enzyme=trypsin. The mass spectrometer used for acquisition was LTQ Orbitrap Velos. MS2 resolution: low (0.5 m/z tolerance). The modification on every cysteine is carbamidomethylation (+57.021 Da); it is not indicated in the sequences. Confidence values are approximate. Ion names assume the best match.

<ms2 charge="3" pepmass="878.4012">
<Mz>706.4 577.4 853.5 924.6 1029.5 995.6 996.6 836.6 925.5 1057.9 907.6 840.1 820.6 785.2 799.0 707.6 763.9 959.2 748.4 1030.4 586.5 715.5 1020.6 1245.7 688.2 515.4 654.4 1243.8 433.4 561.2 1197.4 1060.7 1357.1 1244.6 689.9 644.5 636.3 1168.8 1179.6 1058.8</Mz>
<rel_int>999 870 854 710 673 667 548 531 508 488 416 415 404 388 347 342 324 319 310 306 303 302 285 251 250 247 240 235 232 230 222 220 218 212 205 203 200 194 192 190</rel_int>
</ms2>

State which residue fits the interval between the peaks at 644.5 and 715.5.
The spacing of 71.0 matches alanine (A), whose residue mass is 71.0.

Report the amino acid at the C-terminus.
Lysine (K).

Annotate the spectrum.
433.4 y4, 577.4 y6, 706.4 y7, 853.5 y8, 924.6 y9, 995.6 y10, 644.5 b6, 715.5 b7, 561.2 b10++, 689.9 b12++, 1243.8 y23-H2O++, 925.5 y9 M+1

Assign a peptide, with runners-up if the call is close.
EDEKAAAEIYEEFLAAFEGSDGNK (high, 99%)

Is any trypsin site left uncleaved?
1, after K4.

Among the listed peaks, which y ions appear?
y4, y6, y7, y8, y9 and y10.

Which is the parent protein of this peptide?
U2 snRNP-associated SURP motif-containing protein (U2surp, Q6NV83), residues 108 to 131.